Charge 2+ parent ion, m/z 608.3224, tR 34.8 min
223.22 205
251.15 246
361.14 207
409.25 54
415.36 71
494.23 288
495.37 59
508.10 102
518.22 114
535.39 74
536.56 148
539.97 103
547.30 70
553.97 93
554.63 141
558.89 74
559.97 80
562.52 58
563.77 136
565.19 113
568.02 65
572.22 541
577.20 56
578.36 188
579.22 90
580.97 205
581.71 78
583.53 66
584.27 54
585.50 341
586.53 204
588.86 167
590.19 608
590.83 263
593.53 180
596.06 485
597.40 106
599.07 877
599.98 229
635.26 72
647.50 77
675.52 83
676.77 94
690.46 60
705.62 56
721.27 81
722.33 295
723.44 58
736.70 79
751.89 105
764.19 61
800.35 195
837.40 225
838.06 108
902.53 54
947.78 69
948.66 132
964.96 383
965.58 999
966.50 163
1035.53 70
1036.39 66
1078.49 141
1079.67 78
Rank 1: HIQDLNWQR[+6.0201]
Probability: 95%
PTMs: a heavy SILAC label on R9; Monoisotopic mass: 1214.6252 Da; Precursor error: +4.2 ppm; Matched intensity: 38%; Protein's organism: Mus musculus; Observed mass: 1214.630 Da
Annotation: a2 (223.22), b2 (251.15), b3-H2O (361.14), b4 (494.23), b8 2+ (518.22), y8 2+ (539.97), parent-H2O 2+ (599.07), b6 (721.27), y5 (722.33), y5 13C (723.44), y6 (837.40), y7 (965.58), y7 13C (966.50), b8 (1035.53), y8 (1078.49), y8 13C (1079.67)

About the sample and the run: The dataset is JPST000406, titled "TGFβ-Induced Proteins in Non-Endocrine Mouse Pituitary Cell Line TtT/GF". Sampled organism(s): Mus musculus. Recorded for this sample: strain: TtT/GF; material: cultured cells; silac mix: vehicle (light) and TGFβ (heavy); fraction: fraction 13. Digestion was done with trypsin. Spectra from LTQ Orbitrap. MS2 resolution: low (0.5 m/z tolerance).